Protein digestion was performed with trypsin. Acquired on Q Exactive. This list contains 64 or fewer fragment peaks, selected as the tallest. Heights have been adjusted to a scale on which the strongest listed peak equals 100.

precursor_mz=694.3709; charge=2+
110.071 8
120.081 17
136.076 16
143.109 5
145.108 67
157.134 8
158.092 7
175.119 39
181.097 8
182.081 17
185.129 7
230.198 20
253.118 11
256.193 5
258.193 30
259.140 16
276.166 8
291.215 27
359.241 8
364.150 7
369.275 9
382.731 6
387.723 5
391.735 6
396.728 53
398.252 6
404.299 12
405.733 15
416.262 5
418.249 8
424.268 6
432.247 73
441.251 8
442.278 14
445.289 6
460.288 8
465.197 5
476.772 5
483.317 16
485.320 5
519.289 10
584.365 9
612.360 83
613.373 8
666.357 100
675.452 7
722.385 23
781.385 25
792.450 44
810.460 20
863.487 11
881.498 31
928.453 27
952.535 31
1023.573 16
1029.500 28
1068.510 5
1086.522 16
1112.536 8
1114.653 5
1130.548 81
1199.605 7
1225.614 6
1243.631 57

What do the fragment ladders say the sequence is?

The precursor sits at m/z 694.3709 with charge 2+, so the neutral mass is 1386.727 Da.

The y ladder begins at 19.018 (water plus a proton) and is read from the C-terminus:
y1 175.119: +156.101 = R
y2 276.166: +101.047 = T
y? 519.289: +243.123 = a mass that would fit R + S
y? 666.357: +147.068 = F
y? 781.385: +115.028 = D
y? 928.453: +147.068 = F
y? 1029.500: +101.047 = T
y? 1130.548: +101.048 = T
Beyond the last y ion, up to the whole peptide (MH+): 257.19 = L/I with the terminal +144.10

b series, read from the N-terminus, starting from a proton (1.007):
b1 258.193: +257.186 = L/I with the terminal +144.10
b2 359.241: +101.048 = T
b3 460.288: +101.047 = T
b5 722.385: +262.097 = a mass that would fit D + F, or M + M

These steps get as far as [iTRAQ4plex]-LTTFDF[gap 243.123]TR, leaving the gaps open. L stands for leucine or isoleucine, which have the same mass.

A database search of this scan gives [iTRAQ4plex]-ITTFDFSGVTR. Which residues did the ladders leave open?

SGV weighs 243.122, for the gap of 243.123.
The whole peptide comes to 1386.727 Da, against 1386.727 measured.

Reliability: 0.99
Assignments:
y1: 175.119
y2: 276.166
y5: 519.289
y6: 666.357
y7: 781.385
y8: 928.453
y9: 1029.500
y10: 1130.548
b1: 258.193
b2: 359.241
b3: 460.288
b5: 722.385
y1-NH3: 158.092
y2-NH3: 259.140
y10-H2O: 1112.536
b3-H2O: 442.278
a1: 230.198
int TFD: 364.150
int TTFD: 465.197
immonium F: 120.081
intact tag: 145.108